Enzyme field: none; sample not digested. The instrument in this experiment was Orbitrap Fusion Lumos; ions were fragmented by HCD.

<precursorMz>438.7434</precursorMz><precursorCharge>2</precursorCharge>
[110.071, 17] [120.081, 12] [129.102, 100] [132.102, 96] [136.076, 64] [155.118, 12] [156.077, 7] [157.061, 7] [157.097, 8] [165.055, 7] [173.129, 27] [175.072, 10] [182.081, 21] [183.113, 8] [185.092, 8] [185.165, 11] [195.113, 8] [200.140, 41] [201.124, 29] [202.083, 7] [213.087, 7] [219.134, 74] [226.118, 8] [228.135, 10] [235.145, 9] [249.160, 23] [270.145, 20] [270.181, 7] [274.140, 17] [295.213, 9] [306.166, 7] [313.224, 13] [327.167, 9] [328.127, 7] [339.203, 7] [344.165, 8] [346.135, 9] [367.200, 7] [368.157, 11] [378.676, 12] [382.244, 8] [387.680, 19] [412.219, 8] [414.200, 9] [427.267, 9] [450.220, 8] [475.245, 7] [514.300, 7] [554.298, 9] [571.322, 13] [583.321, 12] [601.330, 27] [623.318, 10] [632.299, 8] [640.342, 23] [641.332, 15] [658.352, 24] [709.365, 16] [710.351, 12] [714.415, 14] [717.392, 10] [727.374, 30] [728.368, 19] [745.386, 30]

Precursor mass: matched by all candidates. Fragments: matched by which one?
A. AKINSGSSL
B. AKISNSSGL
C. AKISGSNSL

Option A. b and y ions with a match: 11 for A, 6 for B and 6 for C.

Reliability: 99%
Ions assigned:
132.102  y1
157.061  internal SS-H2O
175.072  internal SS
183.113  b2-NH3
200.140  b2
201.124  y2-H2O
202.083  internal NS
219.134  y2
228.135  internal IN
295.213  b3-H2O
306.166  y3
313.224  b3
346.135  internal NSGS
427.267  b4
450.220  y5
514.300  b5
554.298  b6-NH3
571.322  b6
640.342  b7-H2O
641.332  b7-NH3
658.352  b7
717.392  a8
727.374  b8-H2O
745.386  b8